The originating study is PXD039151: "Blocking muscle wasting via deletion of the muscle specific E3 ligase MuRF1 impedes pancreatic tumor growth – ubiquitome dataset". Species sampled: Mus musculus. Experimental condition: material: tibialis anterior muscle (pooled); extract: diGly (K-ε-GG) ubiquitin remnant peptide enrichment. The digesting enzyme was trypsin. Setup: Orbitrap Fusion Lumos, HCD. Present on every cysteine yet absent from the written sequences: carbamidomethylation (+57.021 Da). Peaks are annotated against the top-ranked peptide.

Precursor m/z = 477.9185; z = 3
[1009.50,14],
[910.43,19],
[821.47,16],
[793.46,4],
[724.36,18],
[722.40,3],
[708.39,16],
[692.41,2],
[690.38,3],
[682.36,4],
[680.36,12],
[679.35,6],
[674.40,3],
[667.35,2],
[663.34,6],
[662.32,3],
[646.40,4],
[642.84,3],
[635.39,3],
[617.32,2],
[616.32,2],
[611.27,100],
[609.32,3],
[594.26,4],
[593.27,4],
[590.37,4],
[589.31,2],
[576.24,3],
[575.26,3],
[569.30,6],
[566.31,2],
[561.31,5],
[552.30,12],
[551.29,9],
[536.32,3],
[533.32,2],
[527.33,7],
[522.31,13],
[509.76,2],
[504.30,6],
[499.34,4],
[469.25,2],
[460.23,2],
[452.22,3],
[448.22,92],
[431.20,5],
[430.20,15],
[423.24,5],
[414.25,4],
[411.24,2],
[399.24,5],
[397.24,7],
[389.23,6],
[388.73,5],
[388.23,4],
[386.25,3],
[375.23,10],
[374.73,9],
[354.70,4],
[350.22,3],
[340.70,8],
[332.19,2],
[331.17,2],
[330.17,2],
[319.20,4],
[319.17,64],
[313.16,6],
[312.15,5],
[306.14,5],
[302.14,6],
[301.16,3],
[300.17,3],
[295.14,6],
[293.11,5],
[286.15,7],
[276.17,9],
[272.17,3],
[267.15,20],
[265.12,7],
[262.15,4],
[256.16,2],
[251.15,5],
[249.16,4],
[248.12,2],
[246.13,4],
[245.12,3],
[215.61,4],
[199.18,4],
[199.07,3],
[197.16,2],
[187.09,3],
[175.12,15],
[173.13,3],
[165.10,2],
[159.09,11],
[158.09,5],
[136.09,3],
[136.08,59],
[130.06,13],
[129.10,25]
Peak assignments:
| m/z | ion |
|---|---|
| 136.08 | Y immonium |
| 158.09 | y1-NH3 |
| 159.09 | W immonium |
| 175.12 | y1 |
| 215.61 | y4-H2O 2+ |
| 245.12 | y2-NH3 |
| 262.15 | y2 |
| 265.12 | int. YE-CO |
| 267.15 | a2 |
| 272.17 | int. WL-CO |
| 276.17 | int. FK |
| 286.15 | int. VW |
| 293.11 | int. YE |
| 295.14 | b2 |
| 300.17 | int. WL |
| 301.16 | y3-H2O |
| 302.14 | y3-NH3 |
| 306.14 | y5 2+ |
| 319.17 | y3 |
| 354.70 | b5 2+ |
| 399.24 | int. VWL |
| 411.24 | b6 2+ |
| 414.25 | int. KVW |
| 423.24 | b3 |
| 430.20 | y4-H2O |
| 448.22 | y4 |
| 504.30 | b4-H2O |
| 522.31 | b4 |
| 527.33 | int. KVWL |
| 569.30 | y9 2+ |
| 593.27 | y5-H2O |
| 594.26 | y5-NH3 |
| 611.27 | y5 |
| 642.84 | y10 2+ |
| 690.38 | b5-H2O |
| 708.39 | b5 |
| 724.36 | y6 |
| 821.47 | b6 |
| 910.43 | y7 |
| 1009.50 | y8 |
Call: FFKVWLYEGSR [firm, 99%]
Mods: none | Molecular formula: C71H98N16O16 | Precursor error: -0.7 ppm | Matched intensity: 68% | Protein match: Carnitine O-palmitoyltransferase 1, muscle isoform (Cpt1b, Q924X2) | Protein positions: 343-353 | Measured neutral mass: 1430.734 Da | Stretches of unproven order: none